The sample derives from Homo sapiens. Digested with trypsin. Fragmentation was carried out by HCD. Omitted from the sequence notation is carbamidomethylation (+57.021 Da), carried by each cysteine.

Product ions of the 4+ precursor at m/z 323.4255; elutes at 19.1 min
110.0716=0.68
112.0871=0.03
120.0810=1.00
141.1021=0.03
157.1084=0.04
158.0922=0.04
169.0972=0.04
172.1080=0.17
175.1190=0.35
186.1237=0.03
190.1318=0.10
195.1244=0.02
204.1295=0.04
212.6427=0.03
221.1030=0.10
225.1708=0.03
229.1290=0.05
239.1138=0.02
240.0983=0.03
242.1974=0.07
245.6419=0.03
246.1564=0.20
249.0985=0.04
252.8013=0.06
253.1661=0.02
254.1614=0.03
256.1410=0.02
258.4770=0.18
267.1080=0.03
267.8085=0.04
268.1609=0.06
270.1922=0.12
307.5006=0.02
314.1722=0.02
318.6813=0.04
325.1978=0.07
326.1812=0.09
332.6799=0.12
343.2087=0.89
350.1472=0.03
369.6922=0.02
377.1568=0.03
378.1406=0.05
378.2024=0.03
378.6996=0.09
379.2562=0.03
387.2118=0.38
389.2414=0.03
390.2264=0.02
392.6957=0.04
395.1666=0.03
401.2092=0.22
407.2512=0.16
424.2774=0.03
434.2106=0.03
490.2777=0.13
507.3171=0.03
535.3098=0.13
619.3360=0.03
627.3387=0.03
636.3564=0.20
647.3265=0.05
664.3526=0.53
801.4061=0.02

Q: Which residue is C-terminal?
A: That is arginine (R).

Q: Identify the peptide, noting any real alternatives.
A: RLHQEHFPAR
How sure: 0.99

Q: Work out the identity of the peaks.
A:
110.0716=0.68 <imm H>
112.0871=0.03 <imm R-NH3>
120.0810=1.00 <imm F>
141.1021=0.03 <int. PA-CO>
157.1084=0.04 <y1-H2O>
158.0922=0.04 <y1-NH3>
169.0972=0.04 <int. PA>
172.1080=0.17 <y3++>
175.1190=0.35 <y1>
186.1237=0.03 <none>
190.1318=0.10 <none>
195.1244=0.02 <b3-H2O++>
204.1295=0.04 <b3++>
212.6427=0.03 <none>
221.1030=0.10 <none>
225.1708=0.03 <none>
229.1290=0.05 <y2-NH3>
239.1138=0.02 <int. EH-CO>
240.0983=0.03 <none>
242.1974=0.07 <a2>
245.6419=0.03 <y4++>
246.1564=0.20 <y2>
249.0985=0.04 <int. EH-H2O>
252.8013=0.06 <y6+++>
253.1661=0.02 <b2-NH3>
254.1614=0.03 <none>
256.1410=0.02 <none>
258.4770=0.18 <none>
267.1080=0.03 <int. EH>
267.8085=0.04 <b6+++>
268.1609=0.06 <b4++>
270.1922=0.12 <b2>
307.5006=0.02 <none>
314.1722=0.02 <y5++>
318.6813=0.04 <none>
325.1978=0.07 <y3-H2O>
326.1812=0.09 <y3-NH3>
332.6799=0.12 <b5++>
343.2087=0.89 <y3>
350.1472=0.03 <none>
369.6922=0.02 <none>
377.1568=0.03 <int. HQE-H2O>
378.1406=0.05 <none>
378.2024=0.03 <none>
378.6996=0.09 <none>
379.2562=0.03 <a3>
387.2118=0.38 <none>
389.2414=0.03 <b3-H2O>
390.2264=0.02 <b3-NH3>
392.6957=0.04 <b6-NH3++>
395.1666=0.03 <int. HQE>
401.2092=0.22 <b6++>
407.2512=0.16 <b3>
424.2774=0.03 <none>
434.2106=0.03 <y7-NH3++>
490.2777=0.13 <y4>
507.3171=0.03 <a4>
535.3098=0.13 <b4>
619.3360=0.03 <none>
627.3387=0.03 <y5>
636.3564=0.20 <a5>
647.3265=0.05 <b5-NH3>
664.3526=0.53 <b5>
801.4061=0.02 <b6>